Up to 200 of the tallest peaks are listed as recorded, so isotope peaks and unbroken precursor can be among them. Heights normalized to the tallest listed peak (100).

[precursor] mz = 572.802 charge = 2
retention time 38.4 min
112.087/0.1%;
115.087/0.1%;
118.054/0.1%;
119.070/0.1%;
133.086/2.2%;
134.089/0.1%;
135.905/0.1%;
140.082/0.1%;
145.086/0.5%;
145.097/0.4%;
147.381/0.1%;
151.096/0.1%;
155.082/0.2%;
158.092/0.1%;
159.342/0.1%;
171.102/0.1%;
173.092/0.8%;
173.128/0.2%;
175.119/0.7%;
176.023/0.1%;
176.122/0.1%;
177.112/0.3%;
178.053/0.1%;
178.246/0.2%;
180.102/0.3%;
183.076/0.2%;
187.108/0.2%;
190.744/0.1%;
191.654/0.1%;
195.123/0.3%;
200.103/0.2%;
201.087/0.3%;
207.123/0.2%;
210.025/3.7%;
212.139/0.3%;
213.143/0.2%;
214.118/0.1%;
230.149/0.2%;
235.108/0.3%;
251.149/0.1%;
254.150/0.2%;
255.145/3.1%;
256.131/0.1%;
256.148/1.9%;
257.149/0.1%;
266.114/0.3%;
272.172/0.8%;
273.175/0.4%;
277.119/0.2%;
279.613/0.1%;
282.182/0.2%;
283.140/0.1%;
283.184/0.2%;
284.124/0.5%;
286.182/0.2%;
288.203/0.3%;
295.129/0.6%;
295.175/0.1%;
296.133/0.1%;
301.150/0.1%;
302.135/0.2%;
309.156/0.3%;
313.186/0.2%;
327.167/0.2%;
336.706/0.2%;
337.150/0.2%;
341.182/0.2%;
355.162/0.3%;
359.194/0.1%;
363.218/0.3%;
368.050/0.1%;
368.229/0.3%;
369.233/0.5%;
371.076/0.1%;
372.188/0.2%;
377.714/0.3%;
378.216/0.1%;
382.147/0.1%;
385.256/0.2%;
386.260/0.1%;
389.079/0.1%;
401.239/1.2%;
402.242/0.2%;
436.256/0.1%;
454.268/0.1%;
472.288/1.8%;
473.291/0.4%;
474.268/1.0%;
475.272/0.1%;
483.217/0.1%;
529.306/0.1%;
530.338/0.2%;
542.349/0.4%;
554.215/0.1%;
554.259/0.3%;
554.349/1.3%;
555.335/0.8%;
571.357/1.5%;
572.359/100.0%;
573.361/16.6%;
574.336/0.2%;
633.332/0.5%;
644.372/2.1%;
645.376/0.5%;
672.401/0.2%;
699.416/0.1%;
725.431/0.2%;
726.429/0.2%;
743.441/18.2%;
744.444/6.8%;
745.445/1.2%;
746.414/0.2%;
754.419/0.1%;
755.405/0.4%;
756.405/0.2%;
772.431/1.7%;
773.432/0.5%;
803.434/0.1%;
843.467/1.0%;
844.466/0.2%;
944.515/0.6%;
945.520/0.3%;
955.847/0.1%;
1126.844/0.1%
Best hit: EATAQAVGELR
Chance of being right: 0.99
Modifications: none
Chemical formula: C47H81N15O18
Theoretical neutral mass: 1143.5884 Da
Cleavages seen: 7 of 10
Protein match: Large ribosomal subunit protein bL9 (rplI, P66320)
Species: Streptococcus pneumoniae
Stretches of unproven order: E1-A2, A6-V7, G8-E9
Peak identities: y_1 = 175.119, y_2 = 288.203, y_4 = 474.268, y_6 = 644.372, y_7 = 772.431, y_8 = 843.467, y_9 = 944.515, b_2 = 201.087, b_3 = 302.135, y_1-NH3 = 158.092, y_7-H2O = 754.419, y_7-NH3 = 755.405, y_7-H2O²⁺ = 377.714, b_2-H2O = 183.076, b_3-H2O = 284.124, b_4-H2O = 355.162, b_5-H2O = 483.217, b_6-H2O = 554.259, a_2 = 173.092, internal TAQ-H2O = 283.140, internal TAQ = 301.150, internal ATAQ = 372.188, immonium R-NH3 = 112.087, y_1+i = 176.122, y_7-H2O²⁺+i = 378.216, y_4+i = 475.272, y_6+i = 645.376, y_7-NH3+i = 756.405, y_7+i = 773.432, y_8+i = 844.466, y_9+i = 945.520

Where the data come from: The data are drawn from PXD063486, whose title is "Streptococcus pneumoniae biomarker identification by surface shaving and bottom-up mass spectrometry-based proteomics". Derived from Streptococcus pneumoniae. Conditions of this sample: strain: CCUG 17113; material: intact cells (surface-shaved peptides); medium: Columbia agar with 5% horse blood; time: 18 h (stationary phase); extract: trypsin surface shaving; method: Orbitrap Fusion Lumos, DDA. Proteins were digested with trypsin.